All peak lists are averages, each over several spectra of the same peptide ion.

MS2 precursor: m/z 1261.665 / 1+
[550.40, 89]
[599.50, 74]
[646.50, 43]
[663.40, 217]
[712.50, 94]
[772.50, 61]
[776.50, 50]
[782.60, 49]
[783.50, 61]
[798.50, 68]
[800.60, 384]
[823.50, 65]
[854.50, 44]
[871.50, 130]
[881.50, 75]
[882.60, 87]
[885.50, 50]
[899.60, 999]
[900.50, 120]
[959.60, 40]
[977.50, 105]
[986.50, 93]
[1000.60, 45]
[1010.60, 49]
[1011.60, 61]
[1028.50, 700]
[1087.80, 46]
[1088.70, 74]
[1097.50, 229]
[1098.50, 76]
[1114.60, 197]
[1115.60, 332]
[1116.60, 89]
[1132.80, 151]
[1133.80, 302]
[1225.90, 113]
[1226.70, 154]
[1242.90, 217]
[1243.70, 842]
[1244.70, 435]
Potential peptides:
#1 GVQHQLHVESK, probability 0.99
Modifications: none | Chemical formula: C54H88N18O17 | Share of listed intensity explained: 64% | Bond coverage: 7 of 10 | Protein match: Solute carrier organic anion transporter family member 1A1 (Slco1a1, P46720) | Residues: 424-434 | Protein's organism: Rattus norvegicus | Order not shown by the fragments: G1-Q3, H4-Q5
Annotated peaks: 712.50 (y6); 977.50 (y8); 550.40 (b5); 663.40 (b6); 800.60 (b7); 899.60 (b8); 1028.50 (b9); 1115.60 (b10); 881.50 (b8-H2O); 1010.60 (b9-H2O); 1097.50 (b10-H2O); 871.50 (a8); 1243.70 (precursor-H2O); 900.50 (b8 iso1); 1098.50 (b10-H2O iso1); 1116.60 (b10 iso1)

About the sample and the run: Taxon: Rattus norvegicus. Fragmented using CID. Expect fragment mass errors of up to 0.5 m/z.